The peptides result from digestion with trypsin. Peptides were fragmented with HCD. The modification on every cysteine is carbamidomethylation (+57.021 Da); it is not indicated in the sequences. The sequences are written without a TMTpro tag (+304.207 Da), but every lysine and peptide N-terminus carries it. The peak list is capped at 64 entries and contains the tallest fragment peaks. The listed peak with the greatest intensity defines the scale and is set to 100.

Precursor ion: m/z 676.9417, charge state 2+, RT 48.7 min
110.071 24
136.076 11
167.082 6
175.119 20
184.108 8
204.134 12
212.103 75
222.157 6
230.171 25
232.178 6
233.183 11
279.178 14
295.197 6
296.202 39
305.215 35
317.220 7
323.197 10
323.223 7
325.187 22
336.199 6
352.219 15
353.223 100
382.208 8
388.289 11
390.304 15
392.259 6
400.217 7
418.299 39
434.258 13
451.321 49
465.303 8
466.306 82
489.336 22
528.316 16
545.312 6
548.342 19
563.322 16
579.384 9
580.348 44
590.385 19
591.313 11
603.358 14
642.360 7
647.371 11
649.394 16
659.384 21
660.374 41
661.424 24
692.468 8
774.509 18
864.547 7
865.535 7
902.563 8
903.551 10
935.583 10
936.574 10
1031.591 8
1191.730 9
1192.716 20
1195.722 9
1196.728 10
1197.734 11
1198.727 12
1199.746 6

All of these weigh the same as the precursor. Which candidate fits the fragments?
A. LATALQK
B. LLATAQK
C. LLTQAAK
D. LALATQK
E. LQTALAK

Best fit: A

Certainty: near certain, 99%
Ions assigned: 305.215 tag ion | 390.304 a1 | 418.299 b1 | 451.321 y1 | 489.336 b2 | 579.384 y2 | 590.385 b3 | 661.424 b4 | 692.468 y3 | 774.509 b5 | 864.547 y5 | 902.563 b6 | 935.583 y6